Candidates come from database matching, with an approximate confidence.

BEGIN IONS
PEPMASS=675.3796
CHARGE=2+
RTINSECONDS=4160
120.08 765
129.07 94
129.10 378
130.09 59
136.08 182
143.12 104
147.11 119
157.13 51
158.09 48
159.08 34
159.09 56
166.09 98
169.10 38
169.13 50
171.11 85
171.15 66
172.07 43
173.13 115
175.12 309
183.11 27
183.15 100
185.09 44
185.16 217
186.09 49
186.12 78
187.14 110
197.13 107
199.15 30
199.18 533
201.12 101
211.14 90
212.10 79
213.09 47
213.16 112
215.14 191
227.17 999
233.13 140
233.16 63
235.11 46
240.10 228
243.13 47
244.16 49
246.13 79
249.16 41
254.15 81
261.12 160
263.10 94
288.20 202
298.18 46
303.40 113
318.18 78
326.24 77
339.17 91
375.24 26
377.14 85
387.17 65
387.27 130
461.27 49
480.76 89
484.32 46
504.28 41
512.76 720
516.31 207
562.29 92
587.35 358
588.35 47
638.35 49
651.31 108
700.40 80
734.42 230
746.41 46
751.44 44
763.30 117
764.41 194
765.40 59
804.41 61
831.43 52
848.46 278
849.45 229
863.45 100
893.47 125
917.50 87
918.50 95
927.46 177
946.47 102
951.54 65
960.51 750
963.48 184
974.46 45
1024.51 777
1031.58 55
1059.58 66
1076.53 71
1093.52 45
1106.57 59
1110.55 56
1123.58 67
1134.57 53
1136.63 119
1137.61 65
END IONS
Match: LLVPYIM[Oxidation]ESIR
Conf.: 99%
PTMs: oxidation on M7; Chemical formula: C62H104N14O17S; Precursor mass error: +1.6 ppm; Cleavages seen: 9 of 10; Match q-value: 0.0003; Protein: Hydroxyacyl-coenzyme A dehydrogenase, mitochondrial (HADH, A0A2B4STZ8); Location: 238-248; Measured neutral mass: 1348.745 Da; Order not fixed by the main ion series: none
Fragment ions: 136.08 is immonium Y, 158.09 is y1-NH3, 175.12 is y1, 199.18 is a2, 227.17 is b2, 288.20 is y2, 326.24 is b3, 375.24 is y3, 480.76 is y8-CH4SO(2+), 504.28 is y4, 512.76 is y8(2+), 562.29 is y9(2+), 651.31 is y5, 700.40 is y6-CH4SO, 764.41 is y6, 927.46 is y7, 960.51 is y8-CH4SO, 1024.51 is y8, 1059.58 is y9-CH4SO, 1106.57 is y9-NH3, 1123.58 is y9

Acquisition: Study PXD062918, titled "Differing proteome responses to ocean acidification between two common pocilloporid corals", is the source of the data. Biological source: Stylophora pistillata. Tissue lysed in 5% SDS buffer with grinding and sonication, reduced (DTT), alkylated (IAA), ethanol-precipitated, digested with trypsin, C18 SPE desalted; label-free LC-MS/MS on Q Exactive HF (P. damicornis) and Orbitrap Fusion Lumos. Protein cleavage by trypsin. Peptides were fragmented with HCD.